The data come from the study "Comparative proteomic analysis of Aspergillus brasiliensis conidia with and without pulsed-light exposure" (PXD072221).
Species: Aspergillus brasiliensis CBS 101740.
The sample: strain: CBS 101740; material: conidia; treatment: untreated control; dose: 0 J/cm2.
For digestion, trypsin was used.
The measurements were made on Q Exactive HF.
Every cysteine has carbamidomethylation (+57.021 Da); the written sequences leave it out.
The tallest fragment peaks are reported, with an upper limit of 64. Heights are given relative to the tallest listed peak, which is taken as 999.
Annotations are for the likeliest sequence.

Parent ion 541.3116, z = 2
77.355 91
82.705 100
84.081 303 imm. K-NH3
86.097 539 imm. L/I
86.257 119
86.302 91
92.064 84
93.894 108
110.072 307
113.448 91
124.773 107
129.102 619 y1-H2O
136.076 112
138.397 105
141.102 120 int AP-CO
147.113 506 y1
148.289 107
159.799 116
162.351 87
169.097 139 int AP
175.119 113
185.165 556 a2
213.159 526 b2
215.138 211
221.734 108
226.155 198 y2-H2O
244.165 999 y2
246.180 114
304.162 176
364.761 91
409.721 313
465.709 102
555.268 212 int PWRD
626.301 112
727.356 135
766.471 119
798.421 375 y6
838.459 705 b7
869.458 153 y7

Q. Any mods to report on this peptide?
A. Modifications to report: none.

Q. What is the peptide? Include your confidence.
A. VIAPWRDPK
Conf.: 0.98
Other possibilities: n/a

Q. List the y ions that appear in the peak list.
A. y1, y2, y6 and y7.

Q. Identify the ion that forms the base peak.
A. You are looking at y2 at m/z 244.165, which corresponds to the last 2 residues (PK), charge 1+.

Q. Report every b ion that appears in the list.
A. b2 and b7.